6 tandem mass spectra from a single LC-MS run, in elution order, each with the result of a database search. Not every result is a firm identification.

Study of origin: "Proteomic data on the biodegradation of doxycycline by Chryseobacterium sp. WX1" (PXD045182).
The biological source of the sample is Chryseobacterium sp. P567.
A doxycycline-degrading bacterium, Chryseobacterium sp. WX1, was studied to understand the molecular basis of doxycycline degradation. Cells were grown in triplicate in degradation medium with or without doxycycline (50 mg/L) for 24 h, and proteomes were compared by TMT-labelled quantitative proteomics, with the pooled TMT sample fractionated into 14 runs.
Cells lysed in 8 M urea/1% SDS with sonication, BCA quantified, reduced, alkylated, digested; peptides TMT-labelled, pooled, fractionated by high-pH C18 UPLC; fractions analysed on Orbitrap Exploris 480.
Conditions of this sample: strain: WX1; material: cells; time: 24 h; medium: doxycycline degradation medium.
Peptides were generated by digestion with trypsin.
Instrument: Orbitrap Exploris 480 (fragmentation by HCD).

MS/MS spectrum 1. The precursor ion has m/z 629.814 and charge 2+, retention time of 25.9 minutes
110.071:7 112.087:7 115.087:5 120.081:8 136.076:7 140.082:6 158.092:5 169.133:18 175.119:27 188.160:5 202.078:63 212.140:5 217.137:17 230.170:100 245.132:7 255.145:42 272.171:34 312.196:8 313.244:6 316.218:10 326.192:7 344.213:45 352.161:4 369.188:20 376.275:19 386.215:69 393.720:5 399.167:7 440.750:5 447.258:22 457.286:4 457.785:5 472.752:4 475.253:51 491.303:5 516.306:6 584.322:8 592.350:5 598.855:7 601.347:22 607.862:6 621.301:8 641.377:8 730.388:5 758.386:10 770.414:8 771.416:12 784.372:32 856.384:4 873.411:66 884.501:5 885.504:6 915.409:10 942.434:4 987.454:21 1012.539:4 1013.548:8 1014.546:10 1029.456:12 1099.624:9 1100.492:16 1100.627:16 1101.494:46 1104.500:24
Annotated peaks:
* 175.119 = y1 +R
* 272.171 = y2 +P
* 386.215 = y3 +N
* 784.372 = y6 +PWD
* 915.409 = y7 +M
* 344.213 = b1 +(tmt)-N
* 475.253 = b2 +M
* 758.386 = b4 +PW
* 873.411 = b5 +D
* 987.454 = b6 +N
* 158.092 = y1-NH3
* 255.145 = y2-NH3
* 369.188 = y3-NH3
* 856.384 = b5-NH3
* 316.218 = a1
* 447.258 = a2
* 730.388 = a4
* 621.301 = parent-NH3++
* 399.167 = int PWD
* 112.087 = immonium R-NH3
* 230.170 = tag ion
Candidates:
1) (tmt)-NMPWDNPR [very high]
Cleavages seen: 6 of 7
Precursor neutral mass: 1257.613 Da
Specificity: one end was not made by the enzyme

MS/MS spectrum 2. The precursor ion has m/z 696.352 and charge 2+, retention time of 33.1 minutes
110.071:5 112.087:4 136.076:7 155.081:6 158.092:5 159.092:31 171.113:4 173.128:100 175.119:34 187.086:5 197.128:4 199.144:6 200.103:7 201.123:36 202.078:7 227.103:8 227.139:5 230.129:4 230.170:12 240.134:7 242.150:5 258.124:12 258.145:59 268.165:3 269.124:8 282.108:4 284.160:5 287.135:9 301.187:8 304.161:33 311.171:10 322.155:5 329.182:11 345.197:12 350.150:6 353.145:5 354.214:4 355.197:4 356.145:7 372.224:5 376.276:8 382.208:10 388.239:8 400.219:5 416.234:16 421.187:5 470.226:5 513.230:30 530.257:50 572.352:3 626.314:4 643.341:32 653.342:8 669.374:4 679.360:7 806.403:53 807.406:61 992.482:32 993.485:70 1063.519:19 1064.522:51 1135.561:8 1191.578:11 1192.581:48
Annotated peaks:
* 175.119 = y1 +R
* 304.161 = y2 +E
* 530.257 = y4 +PE
* 643.341 = y5 +L
* 806.403 = y6 +Y
* 992.482 = y7 +W
* 1063.519 = y8 +A
* 1191.578 = y10 +GA
* 201.123 = b2 +SL
* 258.145 = b3 +G
* 329.182 = b4 +A
* 400.219 = b5 +A
* 158.092 = y1-NH3
* 287.135 = y2-NH3
* 513.230 = y4-NH3
* 626.314 = y5-NH3
* 240.134 = b3-H2O
* 311.171 = b4-H2O
* 382.208 = b5-H2O
* 173.128 = a2
* 301.187 = a4
* 372.224 = a5
* 171.113 = int LG
* 200.103 = int GAA
* 227.103 = int PE
* 230.129 = int AW-CO
* 242.150 = int LGA
* 258.124 = int AW
* 322.155 = int WY-CO
* 350.150 = int WY
* 356.145 = int PEE
* 421.187 = int AWY
* 112.087 = immonium R-NH3
* 136.076 = immonium Y
* 159.092 = immonium W
Candidates:
1) SLGAAWYLPEER [very high]
Cleavages seen: 9 of 11
Precursor neutral mass: 1390.689 Da

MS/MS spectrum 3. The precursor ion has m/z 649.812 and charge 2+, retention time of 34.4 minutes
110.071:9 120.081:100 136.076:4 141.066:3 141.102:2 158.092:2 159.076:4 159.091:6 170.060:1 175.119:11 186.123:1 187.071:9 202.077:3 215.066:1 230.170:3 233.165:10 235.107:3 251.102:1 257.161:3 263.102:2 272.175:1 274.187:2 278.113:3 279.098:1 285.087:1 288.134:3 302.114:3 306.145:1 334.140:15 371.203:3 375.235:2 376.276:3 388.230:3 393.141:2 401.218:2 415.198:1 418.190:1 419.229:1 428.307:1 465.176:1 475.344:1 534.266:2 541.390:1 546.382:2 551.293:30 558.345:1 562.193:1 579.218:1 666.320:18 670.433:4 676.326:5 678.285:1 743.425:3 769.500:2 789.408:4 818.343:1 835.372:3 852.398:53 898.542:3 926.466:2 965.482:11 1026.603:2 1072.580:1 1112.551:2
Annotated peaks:
* 175.119 = y1 +R
* 274.187 = y2 +V
* 388.230 = y3 +N
* 551.293 = y4 +Y
* 666.320 = y5 +D
* 852.398 = y6 +W
* 965.482 = y7 +I
* 1112.551 = y8 +F
* 187.071 = b2 +AD
* 334.140 = b3 +F
* 158.092 = y1-NH3
* 257.161 = y2-NH3
* 371.203 = y3-NH3
* 534.266 = y4-NH3
* 835.372 = y6-NH3
* 418.190 = y6-NH3++
* 159.076 = a2
* 306.145 = a3
* 235.107 = int DF-CO
* 251.102 = int DY-CO
* 263.102 = int DF
* 278.113 = int YN
* 279.098 = int DY
* 302.114 = int WD
* 393.141 = int DYN
* 415.198 = int IWD
* 465.176 = int WDY
* 579.218 = int WDYN
* 120.081 = immonium F
* 136.076 = immonium Y
* 159.091 = immonium W
Candidates:
1) ADFIWDYNVR [very high]
Cleavages seen: 8 of 9
From protein: Membrane protein insertase YidC (yidC, A0A5R9PJ49)
Location: 192-201
Precursor neutral mass: 1297.609 Da

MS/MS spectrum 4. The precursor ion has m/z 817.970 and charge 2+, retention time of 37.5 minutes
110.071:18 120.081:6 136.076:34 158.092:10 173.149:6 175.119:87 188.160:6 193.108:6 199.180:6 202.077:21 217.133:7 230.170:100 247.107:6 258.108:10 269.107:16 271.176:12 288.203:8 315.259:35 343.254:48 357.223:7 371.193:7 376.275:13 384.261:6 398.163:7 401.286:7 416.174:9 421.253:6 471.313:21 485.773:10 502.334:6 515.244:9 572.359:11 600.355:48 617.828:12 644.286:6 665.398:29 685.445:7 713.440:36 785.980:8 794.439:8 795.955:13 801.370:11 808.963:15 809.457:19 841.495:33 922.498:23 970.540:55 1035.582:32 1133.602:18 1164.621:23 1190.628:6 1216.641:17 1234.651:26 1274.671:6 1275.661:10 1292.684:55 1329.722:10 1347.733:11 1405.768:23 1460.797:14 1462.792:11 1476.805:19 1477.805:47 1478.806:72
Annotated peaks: -
Candidates: no reliable match
Precursor neutral mass: 1633.925 Da

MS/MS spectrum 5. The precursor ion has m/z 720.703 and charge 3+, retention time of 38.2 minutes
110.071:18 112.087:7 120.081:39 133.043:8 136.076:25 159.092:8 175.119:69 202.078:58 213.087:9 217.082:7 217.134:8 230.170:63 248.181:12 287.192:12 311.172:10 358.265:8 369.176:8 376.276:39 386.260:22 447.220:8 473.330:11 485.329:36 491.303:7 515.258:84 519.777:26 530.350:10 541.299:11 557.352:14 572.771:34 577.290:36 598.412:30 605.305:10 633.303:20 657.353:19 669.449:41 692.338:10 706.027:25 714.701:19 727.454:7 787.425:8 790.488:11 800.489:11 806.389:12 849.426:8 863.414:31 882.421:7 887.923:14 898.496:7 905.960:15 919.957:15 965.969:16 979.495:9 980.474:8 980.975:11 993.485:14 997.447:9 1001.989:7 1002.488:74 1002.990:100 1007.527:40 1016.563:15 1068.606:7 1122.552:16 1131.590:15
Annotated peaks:
* 175.119 = y1 +R
* 1007.527 = y9
* 572.771 = y10++ +D(na)
* 887.923 = y16++
* 287.192 = b1 +(tmt)-G
* 386.260 = b2 +V
* 485.329 = b3 +V
* 598.412 = b4 +I
* 669.449 = b5 +A
* 800.489 = b6 +M
* 1016.563 = b8 +TD
* 358.265 = a2
* 714.701 = parent-H2O+++
* 112.087 = immonium R-NH3
* 120.081 = immonium F
* 230.170 = tag ion
Candidates:
1) (tmt)-GVVIAMTDDTGTAQNLFR with a sodium ion in place of a proton (+21.982 Da) (unlocalised) [high]
From protein: Uncharacterized protein (EU348_17670, A0A411DRA5)
Location: 414-431
Precursor neutral mass: 2159.087 Da

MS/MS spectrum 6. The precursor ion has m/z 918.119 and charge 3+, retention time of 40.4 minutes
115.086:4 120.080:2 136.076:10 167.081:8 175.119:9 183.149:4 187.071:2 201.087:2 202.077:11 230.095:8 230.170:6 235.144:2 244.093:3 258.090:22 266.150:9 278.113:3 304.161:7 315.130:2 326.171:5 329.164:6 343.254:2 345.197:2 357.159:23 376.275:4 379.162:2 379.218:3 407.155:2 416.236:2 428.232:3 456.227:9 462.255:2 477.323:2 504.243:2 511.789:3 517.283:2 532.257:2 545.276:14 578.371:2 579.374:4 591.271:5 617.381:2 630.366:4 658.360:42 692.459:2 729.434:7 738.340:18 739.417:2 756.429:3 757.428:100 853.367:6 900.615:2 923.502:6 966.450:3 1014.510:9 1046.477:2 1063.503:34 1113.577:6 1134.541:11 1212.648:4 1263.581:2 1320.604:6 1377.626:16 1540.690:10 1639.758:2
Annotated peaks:
* 175.119 = y1 +R
* 304.161 = y2 +E
* 504.243 = y4 +AE
* 591.271 = y5 +S
* 738.340 = y6 +F
* 853.367 = y7 +N(deam)
* 966.450 = y8 +L
* 1063.503 = y9 +P
* 532.257 = y9++
* 1134.541 = y10 +A
* 1263.581 = y11 +E
* 1320.604 = y12 +G
* 1377.626 = y13 +G
* 1540.690 = y14 +Y
* 1639.758 = y15 +V
* 345.197 = b1 +(tmt)-D
* 416.236 = b2 +A
* 545.276 = b3 +E
* 658.360 = b4 +L
* 757.428 = b5 +V
* 1014.510 = b7 +PC(cam)
* 1113.577 = b8 +V
* 1212.648 = b9 +V
* 1046.477 = y9-NH3
* 739.417 = b5-H2O
* 517.283 = a3
* 630.366 = a4
* 729.434 = a5
* 187.071 = int GE
* 201.087 = int AE
* 230.095 = int PC(cam)-CO
* 244.093 = int GGE
* 258.090 = int PC(cam)
* 278.113 = int YGG
* 315.130 = int GGEA
* 326.171 = int PLN(deam)
* 357.159 = int VPC(cam)
* 407.155 = int YGGE
* 456.227 = int VPC(cam)V
* 120.080 = immonium F
* 136.076 = immonium Y
* 230.170 = tag ion
Candidates:
1) (tmt)-DAELVPC(cam)VVYGGEAPLN(deam)FSAEER [very high]
Cleavages seen: 20 of 22
From protein: Large ribosomal subunit protein bL25 (rplY, A0A1Z3W7D0)
Location: 24-46
Precursor neutral mass: 2751.335 Da